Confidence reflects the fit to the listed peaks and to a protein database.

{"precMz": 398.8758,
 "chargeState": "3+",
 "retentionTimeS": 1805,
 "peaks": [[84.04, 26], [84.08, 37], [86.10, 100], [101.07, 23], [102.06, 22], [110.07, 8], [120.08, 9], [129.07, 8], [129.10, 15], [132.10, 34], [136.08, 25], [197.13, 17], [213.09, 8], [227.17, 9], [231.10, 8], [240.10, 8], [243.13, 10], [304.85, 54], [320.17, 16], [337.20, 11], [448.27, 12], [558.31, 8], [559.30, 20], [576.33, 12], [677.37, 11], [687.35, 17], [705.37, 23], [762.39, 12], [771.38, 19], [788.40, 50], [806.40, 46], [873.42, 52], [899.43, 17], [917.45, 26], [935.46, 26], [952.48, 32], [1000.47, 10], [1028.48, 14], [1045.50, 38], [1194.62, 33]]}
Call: RYKQETEQL
Est. probability: 0.99
PTMs: none; Calculated monoisotopic mass: 1193.6041 Da; Precursor mass error: +1.3 ppm; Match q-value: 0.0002; Precursor neutral mass: 1193.606 Da; Residues the ladder does not order: R1-Y2, T6-E7
Annotated peaks: 84.08 is immonium K-NH3; 86.10 is immonium L/I; 101.07 is immonium Q; 102.06 is immonium E; 132.10 is y1; 136.08 is immonium Y; 213.09 is internal-ET-H2O; 231.10 is internal-ET; 243.13 is y2-NH3; 320.17 is b2; 448.27 is b3; 558.31 is b4-H2O; 559.30 is b4-NH3; 576.33 is b4; 677.37 is a5; 687.35 is b5-H2O; 705.37 is b5; 788.40 is b6-H2O; 917.45 is b7-H2O; 935.46 is b7; 1045.50 is b8-H2O; 1194.62 is parent

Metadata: The sample originates from Homo sapiens. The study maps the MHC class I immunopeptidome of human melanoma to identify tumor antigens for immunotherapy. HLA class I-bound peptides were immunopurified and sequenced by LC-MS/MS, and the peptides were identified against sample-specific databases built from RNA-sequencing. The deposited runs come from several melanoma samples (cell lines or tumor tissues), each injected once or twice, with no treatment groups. Sample conditions: extract: MHC class I immunoprecipitated peptides. The workflow contained no protease digestion step. The peptides were measured on orbitrap.